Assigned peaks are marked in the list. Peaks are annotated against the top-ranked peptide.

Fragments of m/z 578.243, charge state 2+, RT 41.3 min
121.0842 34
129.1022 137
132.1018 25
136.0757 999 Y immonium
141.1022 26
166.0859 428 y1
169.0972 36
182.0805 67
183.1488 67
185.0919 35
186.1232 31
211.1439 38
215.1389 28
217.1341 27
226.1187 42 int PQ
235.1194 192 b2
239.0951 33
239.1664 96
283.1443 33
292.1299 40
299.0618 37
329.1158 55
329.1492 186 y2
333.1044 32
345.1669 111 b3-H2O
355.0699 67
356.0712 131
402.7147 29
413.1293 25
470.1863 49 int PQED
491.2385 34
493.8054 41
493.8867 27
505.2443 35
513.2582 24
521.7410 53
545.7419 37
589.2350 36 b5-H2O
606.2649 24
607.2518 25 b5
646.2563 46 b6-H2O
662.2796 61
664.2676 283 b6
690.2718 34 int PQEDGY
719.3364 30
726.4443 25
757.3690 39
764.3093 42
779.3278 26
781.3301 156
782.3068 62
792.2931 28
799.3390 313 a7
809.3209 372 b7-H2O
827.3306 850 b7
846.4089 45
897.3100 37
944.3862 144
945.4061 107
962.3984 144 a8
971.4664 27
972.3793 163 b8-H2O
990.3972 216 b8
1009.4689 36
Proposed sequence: HPQEDGYYF, probability 90% or HPQDEGYYF, probability 5%
These differ by one swap of neighbours.
Mods: none
Calculated mass: 1154.4669 Da
Cleavages seen: 5 of 8
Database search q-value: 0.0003
Source protein: Unconventional myosin-IXb (MYO9B, Q13459)
Residues: 99-107

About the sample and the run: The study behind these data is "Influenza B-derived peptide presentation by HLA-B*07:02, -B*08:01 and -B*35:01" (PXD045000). The sample was obtained from Homo sapiens. Conditions of this sample: strain: C1R.B*35:01; material: B-lymphoblastoid cells; genotype: transfected with HLA-B*35:01; treatment: uninfected; extract: HLA class I peptides immunopurified with W6/32 antibody; fraction: pool 8. Keep in mind that nobody digested this sample with a protease before measuring it. These spectra were measured on Q Exactive.